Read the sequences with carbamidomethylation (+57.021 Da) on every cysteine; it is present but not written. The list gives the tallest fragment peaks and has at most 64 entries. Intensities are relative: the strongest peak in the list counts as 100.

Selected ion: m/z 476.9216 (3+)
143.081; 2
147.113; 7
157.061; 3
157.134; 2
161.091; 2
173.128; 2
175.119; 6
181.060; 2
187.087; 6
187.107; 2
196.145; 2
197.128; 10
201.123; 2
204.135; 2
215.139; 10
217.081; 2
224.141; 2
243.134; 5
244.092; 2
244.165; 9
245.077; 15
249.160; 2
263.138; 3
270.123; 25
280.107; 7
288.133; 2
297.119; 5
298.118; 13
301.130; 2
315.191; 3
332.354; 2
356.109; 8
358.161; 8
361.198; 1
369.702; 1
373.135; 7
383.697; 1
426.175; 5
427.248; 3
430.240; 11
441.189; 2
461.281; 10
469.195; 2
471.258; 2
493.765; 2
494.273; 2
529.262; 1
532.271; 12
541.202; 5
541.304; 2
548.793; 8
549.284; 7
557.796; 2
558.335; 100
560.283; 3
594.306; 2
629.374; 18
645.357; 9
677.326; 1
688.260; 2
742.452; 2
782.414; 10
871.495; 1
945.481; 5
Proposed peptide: QLLEYHISSNPK
P(correct): 90%
Molecular formula: C64H101N17O20; Calculated mass: 1427.7409 Da; Precursor mass error: +1.5 ppm; Explained intensity: 14%; Cleavages seen: 7 of 11; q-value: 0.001; Organism: Caenorhabditis elegans; Measured neutral mass: 1427.743 Da; Order taken from the database: Q1-L2, L3-E4, S8-N10
Peak identities:
mz,ion
147.113,y1
244.165,y2
532.271,y5
645.357,y6
782.414,y7
945.481,y8
594.306,y10^2
224.141,b2-18
383.697,b6-18^2

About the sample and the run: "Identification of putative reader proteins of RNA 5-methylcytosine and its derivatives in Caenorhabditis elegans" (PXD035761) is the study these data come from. Source organism: Caenorhabditis elegans. Sample conditions: material: whole worm lysate, RNA bait pulldown; time: gravid adult; medium: NGM plates with E. coli HB101. The digesting enzyme was trypsin. What were the spectra measured on? Q Exactive. Fragments with a clear isotope pattern were recalculated as singly charged ions.